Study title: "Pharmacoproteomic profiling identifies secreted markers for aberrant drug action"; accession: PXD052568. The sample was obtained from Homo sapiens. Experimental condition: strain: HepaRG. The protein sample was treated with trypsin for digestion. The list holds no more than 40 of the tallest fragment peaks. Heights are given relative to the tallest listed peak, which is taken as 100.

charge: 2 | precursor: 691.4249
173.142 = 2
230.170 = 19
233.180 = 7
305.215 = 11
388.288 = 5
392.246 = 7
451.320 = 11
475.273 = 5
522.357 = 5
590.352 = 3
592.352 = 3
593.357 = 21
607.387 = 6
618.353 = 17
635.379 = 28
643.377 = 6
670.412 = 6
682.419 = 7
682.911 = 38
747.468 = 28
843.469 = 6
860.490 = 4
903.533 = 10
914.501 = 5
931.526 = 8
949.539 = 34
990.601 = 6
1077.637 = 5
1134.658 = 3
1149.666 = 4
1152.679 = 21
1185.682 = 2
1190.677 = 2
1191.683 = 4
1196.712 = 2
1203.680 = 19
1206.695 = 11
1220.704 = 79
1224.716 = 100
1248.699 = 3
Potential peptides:
1. (tmtpro)-SSRPQAK(tmtpro) [0.95]
Chemical formula: C47[13C]14H106N14[15N]4O17
Calculated monoisotopic mass: 1380.8334 Da
Intensity explained: 35%
Bonds covered: 4 of 6
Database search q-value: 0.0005
Source protein: Coiled-coil domain-containing protein 9 (CCDC9, Q9Y3X0)
Location: 349-355
Observed mass: 1380.835 Da
Residues the ladder does not order: S2-R3, P4-Q5
Interpreted peaks:
451.320  y1+
522.357  y2+
747.468  y4+
990.601  y6+
392.246  b1+
635.379  b3+
860.490  b5+
931.526  b6+
618.353  b3-NH3+
843.469  b5-NH3+
914.501  b6-NH3+
607.387  a3+
903.533  a6+
682.419  precursor-H2O++
682.911  precursor-NH3++
305.215  whole tag